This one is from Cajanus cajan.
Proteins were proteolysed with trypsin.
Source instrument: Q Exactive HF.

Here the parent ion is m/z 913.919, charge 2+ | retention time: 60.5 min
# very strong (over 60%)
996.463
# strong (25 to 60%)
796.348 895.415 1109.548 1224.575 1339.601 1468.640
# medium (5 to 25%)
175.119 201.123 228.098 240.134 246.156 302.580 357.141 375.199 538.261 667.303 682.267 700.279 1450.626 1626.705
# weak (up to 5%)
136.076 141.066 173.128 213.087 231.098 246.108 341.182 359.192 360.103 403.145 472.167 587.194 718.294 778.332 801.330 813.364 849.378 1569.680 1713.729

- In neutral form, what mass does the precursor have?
  The neutral mass is 1825.823 Da, from (m/z − 1.00728) × 2.

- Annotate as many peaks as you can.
    175.119 y1 +R
  246.156 y2 +A
  375.199 y3 +E
  538.261 y4 +Y
  667.303 y5 +E
  796.348 y6 +E
  895.415 y7 +V
  996.463 y8 +T
  1109.548 y9 +L
  1224.575 y10 +D
  1339.601 y11 +D
  1468.640 y12 +E
  1569.680 y13 +T
  1626.705 y14 +G
  201.123 b2 +LS
  359.192 b4 +GT
  718.294 b7 +EDD
  778.332 y6-H2O
  1450.626 y12-H2O
  240.134 b3-H2O
  341.182 b4-H2O
  700.279 b7-H2O
  813.364 b8-H2O
  173.128 a2
  213.087 int. TE-H2O
  228.098 int. SGT-H2O
  231.098 int. TE
  246.108 int. SGT
  360.103 int. EDD
  403.145 int. GTED
  136.076 immonium Y

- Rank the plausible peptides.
  LSGTEDDLTVEEYEAR, secure, 99%